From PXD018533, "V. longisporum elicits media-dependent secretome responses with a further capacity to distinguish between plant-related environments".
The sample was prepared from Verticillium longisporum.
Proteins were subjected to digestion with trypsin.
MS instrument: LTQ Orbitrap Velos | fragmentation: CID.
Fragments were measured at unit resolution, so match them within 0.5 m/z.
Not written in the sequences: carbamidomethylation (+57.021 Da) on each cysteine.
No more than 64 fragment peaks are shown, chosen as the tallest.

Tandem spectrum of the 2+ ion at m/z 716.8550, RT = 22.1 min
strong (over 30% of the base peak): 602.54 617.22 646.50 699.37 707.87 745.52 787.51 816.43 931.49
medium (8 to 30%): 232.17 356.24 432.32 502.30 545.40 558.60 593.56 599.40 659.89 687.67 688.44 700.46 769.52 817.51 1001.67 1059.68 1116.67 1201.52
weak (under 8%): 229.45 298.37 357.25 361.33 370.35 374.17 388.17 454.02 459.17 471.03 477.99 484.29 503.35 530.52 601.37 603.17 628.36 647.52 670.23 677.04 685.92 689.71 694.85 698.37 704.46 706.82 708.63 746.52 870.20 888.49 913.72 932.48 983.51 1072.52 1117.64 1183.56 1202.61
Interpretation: GGDSGKDAVTIAEGR
Confidence in the match: confident, 99%
Molecular formula: C57H97N19O24; Mass error: +0.0 ppm; Intensity explained: 80%; Bonds covered: 12 of 14; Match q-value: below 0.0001; Observed mass: 1431.695 Da; Order taken from the database: G14-R15
Annotated peaks: y2 at 232.17; b5-H2O at 356.24; y3 at 361.33; b5 at 374.17; y4 at 432.32; b6-H2O at 484.29; b6 at 502.30; b6 13C at 503.35; y10^2+ at 530.52; y5 at 545.40; y12-H2O^2+ at 593.56; b7-H2O at 599.40; y12^2+ at 602.54; b7 at 617.22; y6-H2O at 628.36; y6 at 646.50; y6 13C at 647.52; y13^2+ at 659.89; b8-H2O at 670.23; b8 at 688.44; parent-H2O^2+ at 707.87; y7 at 745.52; y7 13C at 746.52; b9-H2O at 769.52; b9 at 787.51; y8 at 816.43; y8 13C at 817.51; b10 at 888.49; y9 at 931.49; y9 13C at 932.48; b11-H2O at 983.51; b11 at 1001.67; y10 at 1059.68; b12 at 1072.52; y11 at 1116.67; y11 13C at 1117.64; b13-H2O at 1183.56; b13 at 1201.52; b13 13C at 1202.61